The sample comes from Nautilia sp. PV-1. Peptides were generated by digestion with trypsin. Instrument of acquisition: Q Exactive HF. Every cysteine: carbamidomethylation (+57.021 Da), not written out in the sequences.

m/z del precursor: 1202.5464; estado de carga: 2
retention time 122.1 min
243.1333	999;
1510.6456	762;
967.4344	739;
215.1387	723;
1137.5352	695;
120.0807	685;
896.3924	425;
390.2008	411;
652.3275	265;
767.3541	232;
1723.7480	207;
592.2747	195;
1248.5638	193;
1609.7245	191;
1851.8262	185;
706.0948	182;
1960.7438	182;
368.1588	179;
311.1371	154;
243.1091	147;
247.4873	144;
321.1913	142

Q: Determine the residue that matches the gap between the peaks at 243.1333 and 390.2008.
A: Observed 147.0675, residue mass 147.0684, matched to phenylalanine (F).

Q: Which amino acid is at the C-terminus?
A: K (lysine).

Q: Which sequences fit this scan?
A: EIFYGANVDEEGLAEDNEYVK
ID confidence: confident, 99%

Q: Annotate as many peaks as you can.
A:
243.1333,b(2)+
1510.6456,y(13)+
967.4344,y(8)+
215.1387,a(2)+
1137.5352,y(10)+
120.0807,imm(F)
896.3924,y(7)+
390.2008,b(3)+
652.3275,y(5)+
767.3541,y(6)+
1723.7480,y(15)+
592.2747,b(5)-H2O+
1248.5638,y(11)-H2O+
1609.7245,y(14)+
1851.8262,y(17)+
368.1588,internal FYG
311.1371,internal FY
243.1091,internal GAN

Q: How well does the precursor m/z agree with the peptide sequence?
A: The calculated m/z comes out at 1202.5450, for an error of +1.2 ppm.

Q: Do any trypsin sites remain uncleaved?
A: No site was missed.

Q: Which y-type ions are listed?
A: y5, y6, y7, y8, y10, y13, y14, y15 and y17.

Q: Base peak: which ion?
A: The peak at m/z 243.1333 comes from b(2)+, that is, the first 2 residues (EI), charge 1+.